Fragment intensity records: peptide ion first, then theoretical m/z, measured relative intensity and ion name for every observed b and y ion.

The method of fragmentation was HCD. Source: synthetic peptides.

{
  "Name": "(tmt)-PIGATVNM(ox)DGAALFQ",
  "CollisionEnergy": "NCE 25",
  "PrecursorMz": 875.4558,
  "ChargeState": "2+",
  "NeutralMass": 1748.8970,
  "peak_list": {"147.08": [52, "y1"],"294.14": [100, "y2"],"407.23": [14, "y3"],"478.27": [10, "y4"],"568.37": [23, "b4"],"669.41": [19, "b5"],"768.48": [47, "b6"],"882.52": [13, "b7"],"1029.56": [10, "b8"],"1144.59": [11, "b9"],"1343.68": [35, "b12"],"1456.77": [36, "b13"]}
}

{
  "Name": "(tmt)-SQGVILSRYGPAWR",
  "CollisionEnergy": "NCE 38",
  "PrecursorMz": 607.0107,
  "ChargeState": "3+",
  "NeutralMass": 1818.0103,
  "peak_list": {"175.12": [81, "y1"],"317.20": [12, "b1"],"445.26": [6, "b2"],"502.28": [44, "b3"],"529.29": [12, "y4"],"535.83": [19, "b8++"],"586.31": [31, "y5"],"601.35": [100, "b4"],"645.87": [12, "b10++"],"687.89": [6, "y12++"],"714.43": [31, "b5"],"729.92": [31, "b12++"],"749.37": [25, "y6"],"822.96": [12, "b13++"],"827.52": [6, "b6"]}
}

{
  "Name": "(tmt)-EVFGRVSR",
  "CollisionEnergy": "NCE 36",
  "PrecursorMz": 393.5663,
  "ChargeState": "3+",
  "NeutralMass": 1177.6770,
  "peak_list": {"175.12": [39, "y1"],"262.15": [24, "y2"],"287.67": [3, "y5++"],"359.21": [100, "b1"],"361.22": [35, "y3"],"409.74": [11, "b5++"],"410.74": [36, "y7++"],"458.28": [82, "b2"],"502.79": [4, "b7++"],"574.34": [5, "y5"],"605.35": [17, "b3"],"662.37": [16, "b4"],"721.41": [6, "y6"],"820.48": [4, "y7"]}
}

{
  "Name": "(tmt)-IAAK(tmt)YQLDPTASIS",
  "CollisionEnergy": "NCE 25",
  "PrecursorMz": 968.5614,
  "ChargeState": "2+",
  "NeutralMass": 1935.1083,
  "peak_list": {"343.25": [6, "b1"],"414.29": [3, "b2"],"485.33": [2, "b3"],"575.30": [18, "y6"],"623.90": [6, "b7++"],"681.41": [100, "b8++"],"690.33": [3, "y7"],"729.94": [2, "b9++"],"780.46": [8, "b10++"],"815.98": [15, "b11++"],"842.59": [2, "b4"],"859.50": [19, "b12++"],"916.04": [14, "b13++"],"1246.79": [1, "b7"],"1361.82": [2, "b8"]}
}

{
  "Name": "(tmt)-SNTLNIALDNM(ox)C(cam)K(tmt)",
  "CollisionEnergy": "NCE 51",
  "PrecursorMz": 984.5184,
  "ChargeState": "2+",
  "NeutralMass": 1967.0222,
  "peak_list": {"317.20": [70, "b1"],"376.28": [38, "y1"],"431.25": [98, "b2"],"532.29": [100, "b3"],"536.31": [15, "y2"],"645.38": [44, "b4"],"662.33": [2, "y9++"],"759.42": [70, "b5"],"872.50": [8, "b6"],"943.54": [3, "b7"]}
}

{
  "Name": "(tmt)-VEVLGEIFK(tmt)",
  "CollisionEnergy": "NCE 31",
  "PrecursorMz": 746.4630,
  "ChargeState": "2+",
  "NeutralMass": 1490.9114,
  "peak_list": {"329.24": [67, "b1"],"376.28": [58, "y1"],"458.28": [92, "b2"],"523.34": [58, "y2"],"557.35": [83, "b3"],"636.43": [42, "y3"],"670.43": [75, "b4"],"727.46": [25, "b5"],"765.47": [17, "y4"],"822.49": [100, "y5"],"856.50": [58, "b6"],"935.58": [75, "y6"],"969.58": [42, "b7"],"1034.64": [42, "y7"],"1116.65": [25, "b8"],"1163.69": [67, "y8"]}
}

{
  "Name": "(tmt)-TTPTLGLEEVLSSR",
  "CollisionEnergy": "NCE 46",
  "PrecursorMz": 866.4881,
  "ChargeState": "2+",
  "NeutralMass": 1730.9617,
  "peak_list": {"175.12": [45, "y1"],"262.15": [13, "y2"],"331.22": [100, "b1"],"349.18": [12, "y3"],"432.27": [37, "b2"],"462.27": [12, "y4"],"561.34": [24, "y5"],"630.37": [25, "b4"],"690.38": [17, "y6"],"743.45": [13, "b5"],"800.47": [50, "b6"],"819.42": [7, "y7"],"913.56": [11, "b7"],"932.50": [4, "y8"],"989.53": [12, "y9"],"1042.60": [8, "b8"],"1102.61": [7, "y10"],"1171.64": [6, "b9"],"1203.66": [4, "y11"],"1270.71": [2, "b10"],"1300.71": [11, "y12"],"1557.86": [1, "b13"]}
}